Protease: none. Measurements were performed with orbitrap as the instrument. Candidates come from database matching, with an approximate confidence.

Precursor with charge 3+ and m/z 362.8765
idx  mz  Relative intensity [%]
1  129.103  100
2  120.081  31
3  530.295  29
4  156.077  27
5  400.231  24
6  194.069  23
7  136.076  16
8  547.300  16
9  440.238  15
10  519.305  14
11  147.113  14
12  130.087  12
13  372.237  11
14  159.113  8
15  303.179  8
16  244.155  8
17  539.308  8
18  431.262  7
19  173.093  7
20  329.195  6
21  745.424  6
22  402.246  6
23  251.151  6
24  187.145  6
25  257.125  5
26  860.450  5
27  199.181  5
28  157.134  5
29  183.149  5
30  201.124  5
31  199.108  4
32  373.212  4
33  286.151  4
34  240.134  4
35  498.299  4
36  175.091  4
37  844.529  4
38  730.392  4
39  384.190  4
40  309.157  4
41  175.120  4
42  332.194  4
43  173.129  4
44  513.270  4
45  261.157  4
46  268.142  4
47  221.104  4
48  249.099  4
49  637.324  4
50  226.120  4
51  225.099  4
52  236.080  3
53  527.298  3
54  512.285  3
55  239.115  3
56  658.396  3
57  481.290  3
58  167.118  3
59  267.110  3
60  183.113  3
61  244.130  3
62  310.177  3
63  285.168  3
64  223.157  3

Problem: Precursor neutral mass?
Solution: First m/z − 1.00728, then × 3: 1085.608 Da.

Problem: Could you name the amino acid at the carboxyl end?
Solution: K, that is, lysine.

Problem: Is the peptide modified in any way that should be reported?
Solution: Negative.

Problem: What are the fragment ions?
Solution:
- y1, 147.113
- y2, 261.157
- y3, 332.194
- y5, 530.295
- y6, 658.396
- y7, 745.424
- y7^2, 373.212
- y8, 860.450
- y1-18, 129.103
- y1-17, 130.087
- y2-17, 244.130
- y5-18, 512.285
- y5-17, 513.270
- a2, 199.181

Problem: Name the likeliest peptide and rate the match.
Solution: ILDSKPTANK (prob. 99%)